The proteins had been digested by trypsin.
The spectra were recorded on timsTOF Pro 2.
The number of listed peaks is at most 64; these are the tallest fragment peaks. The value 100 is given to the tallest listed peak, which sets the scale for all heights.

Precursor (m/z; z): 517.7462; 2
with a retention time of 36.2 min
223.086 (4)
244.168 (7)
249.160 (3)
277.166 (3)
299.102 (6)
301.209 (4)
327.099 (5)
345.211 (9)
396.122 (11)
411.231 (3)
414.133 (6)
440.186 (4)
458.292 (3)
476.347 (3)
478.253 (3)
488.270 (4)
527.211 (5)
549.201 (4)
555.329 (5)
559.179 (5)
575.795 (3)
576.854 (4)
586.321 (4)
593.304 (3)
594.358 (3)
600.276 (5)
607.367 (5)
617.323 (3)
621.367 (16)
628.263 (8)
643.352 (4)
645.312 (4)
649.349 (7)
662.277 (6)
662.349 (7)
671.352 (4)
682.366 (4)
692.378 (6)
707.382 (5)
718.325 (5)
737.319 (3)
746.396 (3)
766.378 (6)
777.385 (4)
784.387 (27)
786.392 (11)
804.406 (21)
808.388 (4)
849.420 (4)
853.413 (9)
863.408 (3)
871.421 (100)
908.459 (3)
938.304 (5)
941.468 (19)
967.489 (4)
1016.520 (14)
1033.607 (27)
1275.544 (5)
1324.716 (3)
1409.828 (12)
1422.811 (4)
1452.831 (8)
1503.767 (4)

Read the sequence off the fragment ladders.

The neutral mass of the precursor (m/z 517.7462, 2+) is 1033.478 Da.

y ladder, starting at 19.018 for water plus a proton, read from the C-terminus:
y2 244.168: +225.150 = a gap that fits K + P (order open)
y3 345.211: +101.043 = T
y4 458.292: +113.081 = L/I
y5 621.367: +163.075 = Y
y6 784.387: +163.020 = M(+31.99)
y7 871.421: +87.034 = S
Gap between the last y ion and the whole peptide (MH+): 163.06 = Y

So far the sequence reads YSM(diox)YLT(225.150 Da), with masses in place of the unread parts. L is written for L/I.

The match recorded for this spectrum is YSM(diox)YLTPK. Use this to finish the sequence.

Gap 225.150 -> PK (225.148)
Its calculated mass is 1033.479 Da, and the precursor gives 1033.478.

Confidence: strong
Peak identities:
y2+ 244.168
y3+ 345.211
b3-H2O+ 396.122
b3+ 414.133
int M(diox)YL 440.186
y4+ 458.292
b4-H2O+ 559.179
y5+ 621.367
y6-H2O+ 766.378
y6+ 784.387
y7-H2O+ 853.413
y7+ 871.421